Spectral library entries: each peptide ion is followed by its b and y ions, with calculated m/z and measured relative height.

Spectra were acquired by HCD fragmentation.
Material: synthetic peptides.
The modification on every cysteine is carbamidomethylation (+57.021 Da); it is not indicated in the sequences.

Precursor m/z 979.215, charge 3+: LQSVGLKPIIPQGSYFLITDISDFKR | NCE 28
175.12	130	y1
242.15	343	b2
329.18	146	b3
450.28	129	y3
491.25	112	y8^2
547.80	239	y9^2
565.31	69	y4
598.36	100	b6
604.34	161	y10^2
652.34	215	y5
677.87	89	y11^2
709.92	154	b14^2
726.45	105	b7
759.40	94	y12^2
765.43	355	y6
791.45	122	b15^2
864.99	162	b16^2
880.45	432	y7
921.53	151	b17^2
936.59	106	b9
943.99	754	y16^2
981.50	999	y8
1000.53	95	y17^2
1049.67	750	b10
1094.58	677	y9
1105.60	280	y19^2
1254.70	115	y22^2
1347.75	167	y24^2
1354.74	362	y11
1517.80	110	y12

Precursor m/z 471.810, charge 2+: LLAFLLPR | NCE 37
175.12	83	y1
227.18	364	b2
272.17	211	y2
298.21	69	b3
323.21	6	y5^2
385.26	163	y3
445.28	31	b4
498.34	310	y4
558.36	4	b5
645.41	362	y5
716.45	999	y6
829.53	126	y7

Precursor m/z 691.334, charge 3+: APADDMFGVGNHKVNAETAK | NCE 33
147.11	238	y1
169.10	738	b2
218.15	216	y2
240.13	152	b3
319.20	316	y3
355.16	163	b4
448.24	74	y4
470.19	81	b5
499.27	150	y9^2
519.28	93	y5
584.81	260	y11^2
633.32	246	y6
634.34	137	y12^2
662.85	411	y13^2
670.81	60	b13^2
732.39	404	y7
736.39	458	y14^2
777.36	25	b15^2
801.91	388	y15^2
859.42	327	y16^2
860.48	278	y8
877.40	52	b17^2
916.93	610	y17^2
927.93	29	b18^2
952.45	999	y18^2
997.54	109	y9
1000.98	93	y19^2
1111.59	53	y10
1168.61	268	y11
1324.70	109	y13
1471.77	20	y14